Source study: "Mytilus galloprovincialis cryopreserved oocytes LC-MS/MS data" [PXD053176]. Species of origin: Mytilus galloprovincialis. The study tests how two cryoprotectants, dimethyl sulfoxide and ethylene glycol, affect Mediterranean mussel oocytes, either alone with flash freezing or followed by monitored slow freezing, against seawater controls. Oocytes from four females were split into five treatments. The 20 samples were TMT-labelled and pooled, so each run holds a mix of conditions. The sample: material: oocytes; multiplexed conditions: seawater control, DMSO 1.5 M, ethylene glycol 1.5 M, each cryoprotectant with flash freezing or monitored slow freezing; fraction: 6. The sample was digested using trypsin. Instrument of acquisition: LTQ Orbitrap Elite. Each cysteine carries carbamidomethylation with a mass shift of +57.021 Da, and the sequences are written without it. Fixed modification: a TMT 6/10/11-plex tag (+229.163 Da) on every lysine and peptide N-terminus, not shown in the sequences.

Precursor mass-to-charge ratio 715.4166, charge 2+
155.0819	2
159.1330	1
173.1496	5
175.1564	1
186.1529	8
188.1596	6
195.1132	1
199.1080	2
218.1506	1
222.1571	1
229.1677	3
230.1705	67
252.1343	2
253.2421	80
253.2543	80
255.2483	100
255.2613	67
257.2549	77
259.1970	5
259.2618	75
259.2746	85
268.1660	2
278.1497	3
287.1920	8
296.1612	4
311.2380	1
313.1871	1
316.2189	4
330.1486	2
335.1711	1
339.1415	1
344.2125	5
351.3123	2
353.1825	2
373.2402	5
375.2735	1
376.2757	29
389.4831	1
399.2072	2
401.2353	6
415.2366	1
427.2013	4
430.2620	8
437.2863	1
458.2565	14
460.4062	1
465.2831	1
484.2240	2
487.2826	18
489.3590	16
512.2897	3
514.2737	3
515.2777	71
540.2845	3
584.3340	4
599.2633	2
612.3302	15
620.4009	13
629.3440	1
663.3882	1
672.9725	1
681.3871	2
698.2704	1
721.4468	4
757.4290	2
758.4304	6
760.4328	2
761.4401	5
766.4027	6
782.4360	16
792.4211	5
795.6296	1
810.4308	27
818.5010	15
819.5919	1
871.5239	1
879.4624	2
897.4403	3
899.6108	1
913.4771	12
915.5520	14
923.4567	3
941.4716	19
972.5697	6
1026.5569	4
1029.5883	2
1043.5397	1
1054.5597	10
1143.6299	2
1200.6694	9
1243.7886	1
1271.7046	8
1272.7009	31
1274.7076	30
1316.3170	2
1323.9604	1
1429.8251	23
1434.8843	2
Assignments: y1 (376.2757), y2 (489.3590), y3 (620.4009), y4 (721.4468), y5 (818.5010), y6 (915.5520), y7 (972.5697), y8 (1029.5883), y10 (1143.6299), b1 (287.1920), b2 (344.2125), b3 (401.2353), b4 (458.2565), b5 (515.2777), b6 (612.3302), b8 (810.4308), b9 (941.4716), b10 (1054.5597), b8-H2O (792.4211), b9-H2O (923.4567), a1 (259.1970), a2 (316.2189), a3 (373.2402), a4 (430.2620), a5 (487.2826), a6 (584.3340), a8 (782.4360), a9 (913.4771), a10 (1026.5569), precursor (1429.8251), int GPP (252.1343), int PPT-H2O (278.1497), int PPT (296.1612), int PTM (330.1486), int GPPT (353.1825), int PPTM (427.2013), int PPTMI (540.2845), cleaved tag (230.1705)
Top candidate: GGGGGPPTMIK (99%)
Monoisotopic mass: 1428.8165 Da | Mass error: +1.5 ppm | Explained intensity: 39% | Taxon: Mytilus galloprovincialis | Observed mass: 1428.819 Da | Order taken from the database: none